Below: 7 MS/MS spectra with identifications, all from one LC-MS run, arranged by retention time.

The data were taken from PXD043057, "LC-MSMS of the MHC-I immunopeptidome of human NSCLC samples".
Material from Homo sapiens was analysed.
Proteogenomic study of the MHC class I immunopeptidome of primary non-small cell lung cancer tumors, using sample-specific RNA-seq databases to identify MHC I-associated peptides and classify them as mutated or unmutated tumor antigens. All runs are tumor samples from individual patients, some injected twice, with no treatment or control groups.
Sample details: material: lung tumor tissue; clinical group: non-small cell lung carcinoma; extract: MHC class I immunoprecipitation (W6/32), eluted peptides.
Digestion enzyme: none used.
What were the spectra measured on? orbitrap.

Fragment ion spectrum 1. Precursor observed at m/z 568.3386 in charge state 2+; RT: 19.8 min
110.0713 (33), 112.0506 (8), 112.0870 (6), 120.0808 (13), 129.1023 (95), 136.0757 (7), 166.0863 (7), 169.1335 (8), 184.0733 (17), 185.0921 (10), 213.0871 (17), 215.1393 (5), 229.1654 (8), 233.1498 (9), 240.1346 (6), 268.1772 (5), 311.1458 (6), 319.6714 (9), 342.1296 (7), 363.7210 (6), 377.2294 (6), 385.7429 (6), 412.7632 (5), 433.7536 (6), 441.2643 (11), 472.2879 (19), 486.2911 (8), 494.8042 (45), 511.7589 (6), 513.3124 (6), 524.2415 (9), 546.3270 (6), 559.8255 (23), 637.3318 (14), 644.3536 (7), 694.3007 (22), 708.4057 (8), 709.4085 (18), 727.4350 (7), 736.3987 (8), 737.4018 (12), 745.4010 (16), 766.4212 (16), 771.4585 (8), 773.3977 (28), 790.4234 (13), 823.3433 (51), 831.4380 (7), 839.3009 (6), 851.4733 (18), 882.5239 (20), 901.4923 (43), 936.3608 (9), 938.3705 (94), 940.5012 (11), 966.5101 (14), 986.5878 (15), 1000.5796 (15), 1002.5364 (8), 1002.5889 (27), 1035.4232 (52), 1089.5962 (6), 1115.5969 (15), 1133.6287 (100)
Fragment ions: 166.0863 = y1 +F, 851.4733 = y7, 385.7429 = b6^2+, 268.1772 = b2-NH3, 377.2294 = b6-NH3^2+, 559.8255 = p-NH3^2+, 112.0870 = immonium R-NH3, 120.0808 = immonium F
Top hit: KRKNSRVTF
Match probability: 90%

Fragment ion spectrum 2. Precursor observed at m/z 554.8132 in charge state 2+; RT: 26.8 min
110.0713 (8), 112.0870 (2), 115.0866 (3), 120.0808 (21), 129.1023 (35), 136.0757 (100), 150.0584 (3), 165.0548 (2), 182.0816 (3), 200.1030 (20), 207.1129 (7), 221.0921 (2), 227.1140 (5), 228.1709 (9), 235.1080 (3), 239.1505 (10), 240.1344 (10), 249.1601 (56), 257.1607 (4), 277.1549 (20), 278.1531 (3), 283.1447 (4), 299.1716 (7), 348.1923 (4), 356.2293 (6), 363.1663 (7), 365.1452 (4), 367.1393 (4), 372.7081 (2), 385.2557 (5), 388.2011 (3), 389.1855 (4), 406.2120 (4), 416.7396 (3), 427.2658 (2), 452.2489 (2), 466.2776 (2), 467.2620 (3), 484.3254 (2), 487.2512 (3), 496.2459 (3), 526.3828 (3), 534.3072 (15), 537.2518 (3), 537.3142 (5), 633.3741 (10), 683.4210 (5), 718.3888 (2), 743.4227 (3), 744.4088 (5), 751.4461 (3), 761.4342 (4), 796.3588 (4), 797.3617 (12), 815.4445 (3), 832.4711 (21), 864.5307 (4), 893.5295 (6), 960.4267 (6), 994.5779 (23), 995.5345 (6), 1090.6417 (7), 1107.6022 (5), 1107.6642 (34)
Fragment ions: 150.0584 = y1 +M, 278.1531 = y2 +K, 406.2120 = y3 +Q, 534.3072 = y4 +K, 633.3741 = y5 +V, 761.4342 = y6 +Q, 832.4711 = y7 +A, 416.7396 = y7^2+, 995.5345 = y8 +Y, 277.1549 = b2 +LY, 348.1923 = b3 +A, 388.2011 = y3-H2O, 389.1855 = y3-NH3, 744.4088 = y6-NH3, 372.7081 = y6-NH3^2+, 815.4445 = y7-NH3, 249.1601 = a2, 200.1030 = int(AQ), 207.1129 = int(YA-CO), 228.1709 = int(VK), 235.1080 = int(YA), 257.1607 = int(KQ), 299.1716 = int(AQV), 356.2293 = int(QVK), 363.1663 = int(YAQ), 385.2557 = int(KQK), 427.2658 = int(AQVK), 484.3254 = int(VKQK), 136.0757 = immonium Y
Top hit: LYAQVKQKM
Match probability: 99%

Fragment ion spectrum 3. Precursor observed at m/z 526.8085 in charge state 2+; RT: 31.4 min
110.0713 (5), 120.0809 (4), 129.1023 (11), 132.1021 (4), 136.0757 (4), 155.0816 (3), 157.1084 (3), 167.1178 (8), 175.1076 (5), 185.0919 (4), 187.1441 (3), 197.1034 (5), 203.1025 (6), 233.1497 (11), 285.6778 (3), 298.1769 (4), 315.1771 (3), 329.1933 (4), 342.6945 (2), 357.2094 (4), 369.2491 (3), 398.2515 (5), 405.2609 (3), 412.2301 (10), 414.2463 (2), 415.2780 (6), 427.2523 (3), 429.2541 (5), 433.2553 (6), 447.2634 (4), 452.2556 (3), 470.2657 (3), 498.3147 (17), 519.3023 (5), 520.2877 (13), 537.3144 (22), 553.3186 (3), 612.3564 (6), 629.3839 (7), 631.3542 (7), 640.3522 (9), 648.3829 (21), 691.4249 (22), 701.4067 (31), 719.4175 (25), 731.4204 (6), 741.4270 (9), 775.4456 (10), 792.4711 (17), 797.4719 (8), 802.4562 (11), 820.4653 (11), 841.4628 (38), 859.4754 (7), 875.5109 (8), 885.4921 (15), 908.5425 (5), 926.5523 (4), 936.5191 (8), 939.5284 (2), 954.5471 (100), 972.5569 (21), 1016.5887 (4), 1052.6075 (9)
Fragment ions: 132.1021 = y1 +L, 233.1497 = y2 +T, 433.2553 = b3 +RYL, 520.2877 = b4 +S, 648.3829 = b5 +K, 719.4175 = b6 +A, 820.4653 = b7 +T, 631.3542 = b5-NH3, 701.4067 = b6-H2O, 802.4562 = b7-H2O, 452.2556 = b8-H2O^2+, 405.2609 = a3, 691.4249 = a6, 792.4711 = a7, 1052.6075 = p, 136.0757 = immonium Y
Top hit: RYLSKATTL
Match probability: 99%

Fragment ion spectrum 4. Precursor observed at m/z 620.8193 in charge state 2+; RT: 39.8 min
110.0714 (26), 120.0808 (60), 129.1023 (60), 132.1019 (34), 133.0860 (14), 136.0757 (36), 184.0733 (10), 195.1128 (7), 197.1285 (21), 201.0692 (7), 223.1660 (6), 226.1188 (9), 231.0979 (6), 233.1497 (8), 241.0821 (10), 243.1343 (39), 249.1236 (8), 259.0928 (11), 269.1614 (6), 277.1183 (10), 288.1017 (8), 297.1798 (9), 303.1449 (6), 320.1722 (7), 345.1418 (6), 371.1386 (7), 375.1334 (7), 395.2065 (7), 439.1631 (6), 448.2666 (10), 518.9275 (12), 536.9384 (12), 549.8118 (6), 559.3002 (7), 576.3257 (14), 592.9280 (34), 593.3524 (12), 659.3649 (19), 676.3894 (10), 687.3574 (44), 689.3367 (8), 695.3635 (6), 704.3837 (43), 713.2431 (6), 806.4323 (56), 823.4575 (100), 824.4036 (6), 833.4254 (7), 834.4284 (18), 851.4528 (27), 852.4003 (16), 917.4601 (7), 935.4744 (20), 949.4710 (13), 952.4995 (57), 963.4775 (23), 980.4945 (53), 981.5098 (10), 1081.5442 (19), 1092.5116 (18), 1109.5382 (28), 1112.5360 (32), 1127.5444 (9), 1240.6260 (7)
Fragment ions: 132.1019 = y1 +L, 949.4710 = y7, 1112.5360 = y8 +Y, 448.2666 = b3 +KYR, 576.3257 = b4 +Q, 704.3837 = b5 +Q, 851.4528 = b6 +F, 980.4945 = b7 +E, 1109.5382 = b8 +E, 243.1343 = y2-H2O, 559.3002 = b4-NH3, 687.3574 = b5-NH3, 834.4284 = b6-NH3, 1092.5116 = b8-NH3, 676.3894 = a5, 823.4575 = a6, 952.4995 = a7, 1081.5442 = a8, 1240.6260 = p, 231.0979 = int(EE-CO), 241.0821 = int(EE-H2O), 249.1236 = int(FE-CO), 259.0928 = int(EE), 277.1183 = int(FE), 320.1722 = int(YR), 120.0808 = immonium F, 136.0757 = immonium Y
Top hit: KYRQQFEEL
Match probability: 99%

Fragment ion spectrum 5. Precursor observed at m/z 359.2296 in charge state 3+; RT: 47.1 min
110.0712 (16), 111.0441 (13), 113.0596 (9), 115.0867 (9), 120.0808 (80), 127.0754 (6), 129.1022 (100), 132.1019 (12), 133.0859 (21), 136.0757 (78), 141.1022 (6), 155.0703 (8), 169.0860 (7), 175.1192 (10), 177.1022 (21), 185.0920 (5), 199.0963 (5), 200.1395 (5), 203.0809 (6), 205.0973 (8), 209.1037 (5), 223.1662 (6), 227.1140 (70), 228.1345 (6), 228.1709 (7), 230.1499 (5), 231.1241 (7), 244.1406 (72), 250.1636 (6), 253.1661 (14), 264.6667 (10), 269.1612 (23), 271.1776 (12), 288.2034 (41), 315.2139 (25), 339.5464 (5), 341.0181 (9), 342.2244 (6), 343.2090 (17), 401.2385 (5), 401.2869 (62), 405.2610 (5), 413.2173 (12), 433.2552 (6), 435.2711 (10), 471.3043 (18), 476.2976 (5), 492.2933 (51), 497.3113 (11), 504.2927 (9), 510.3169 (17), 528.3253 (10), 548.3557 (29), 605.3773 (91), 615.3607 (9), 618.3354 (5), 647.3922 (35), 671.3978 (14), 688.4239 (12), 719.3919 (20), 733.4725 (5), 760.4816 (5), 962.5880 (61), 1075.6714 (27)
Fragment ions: 132.1019 = y1 +L, 288.2034 = y2 +R, 401.2869 = y3 +L, 548.3557 = y4 +F, 605.3773 = y5 +G, 733.4725 = y6 +K, 244.1406 = b2 +SR, 343.2090 = b3 +V, 471.3043 = b4 +K, 528.3253 = b5 +G, 264.6667 = b5^2+, 271.1776 = y2-NH3, 227.1140 = b2-NH3, 510.3169 = b5-H2O, 315.2139 = a3, 1075.6714 = p, 177.1022 = int(GF-CO), 205.0973 = int(GF), 228.1709 = int(VK), 120.0808 = immonium F
Top hit: SRVKGFLRL
Match probability: 99%

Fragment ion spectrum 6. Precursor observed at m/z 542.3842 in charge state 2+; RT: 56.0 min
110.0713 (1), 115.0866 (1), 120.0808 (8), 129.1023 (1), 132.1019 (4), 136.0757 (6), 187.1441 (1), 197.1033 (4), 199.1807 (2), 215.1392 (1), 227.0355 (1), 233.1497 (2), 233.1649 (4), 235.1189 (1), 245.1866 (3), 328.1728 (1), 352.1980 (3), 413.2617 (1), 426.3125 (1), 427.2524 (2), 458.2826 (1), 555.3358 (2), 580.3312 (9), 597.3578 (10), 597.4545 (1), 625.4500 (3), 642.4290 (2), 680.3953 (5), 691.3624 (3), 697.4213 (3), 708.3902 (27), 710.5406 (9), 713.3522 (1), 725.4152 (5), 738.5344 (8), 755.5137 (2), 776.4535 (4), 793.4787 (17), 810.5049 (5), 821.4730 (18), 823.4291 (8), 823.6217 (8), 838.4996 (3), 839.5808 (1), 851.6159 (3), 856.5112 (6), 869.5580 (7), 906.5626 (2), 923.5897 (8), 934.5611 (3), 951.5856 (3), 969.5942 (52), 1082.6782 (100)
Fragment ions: 132.1019 = y1 +L, 233.1497 = y2 +T, 625.4500 = b5, 738.5344 = b6 +I, 851.6159 = b7 +L, 426.3125 = b7^2+, 215.1392 = y2-H2O, 597.4545 = a5, 710.5406 = a6, 823.6217 = a7
Top hit: KRKVLILTL
Match probability: 90%

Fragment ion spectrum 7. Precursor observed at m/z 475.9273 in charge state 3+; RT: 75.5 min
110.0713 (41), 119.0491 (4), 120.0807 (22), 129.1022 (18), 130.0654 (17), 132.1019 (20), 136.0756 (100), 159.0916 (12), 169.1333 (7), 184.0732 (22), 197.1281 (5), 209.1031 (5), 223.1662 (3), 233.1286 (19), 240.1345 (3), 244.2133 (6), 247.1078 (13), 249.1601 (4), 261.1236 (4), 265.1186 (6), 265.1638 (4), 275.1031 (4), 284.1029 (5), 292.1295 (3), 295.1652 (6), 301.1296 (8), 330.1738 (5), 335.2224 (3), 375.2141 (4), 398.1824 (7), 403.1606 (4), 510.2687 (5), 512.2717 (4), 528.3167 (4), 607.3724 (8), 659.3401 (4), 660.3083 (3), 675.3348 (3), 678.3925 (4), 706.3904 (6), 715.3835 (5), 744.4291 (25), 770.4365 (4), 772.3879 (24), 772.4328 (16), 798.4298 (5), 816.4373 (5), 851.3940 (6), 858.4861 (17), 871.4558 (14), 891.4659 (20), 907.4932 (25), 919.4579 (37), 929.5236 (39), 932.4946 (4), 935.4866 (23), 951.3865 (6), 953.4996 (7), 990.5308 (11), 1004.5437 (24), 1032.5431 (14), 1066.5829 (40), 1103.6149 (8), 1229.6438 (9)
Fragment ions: 132.1019 = y1 +I, 295.1652 = y2 +Y, 858.4861 = y6, 929.5236 = y7 +A, 1066.5829 = y8 +H, 1229.6438 = y9 +Y, 197.1281 = b2 +VP, 871.4558 = b7, 169.1333 = a2, 375.2141 = int(AFR), 398.1824 = int(PYH), 512.2717 = int(HAFR), 772.3879 = int(PYHAFR), 110.0713 = immonium H, 120.0807 = immonium F, 136.0756 = immonium Y
Top hit: VPYHAFRFIYI
Match probability: 99%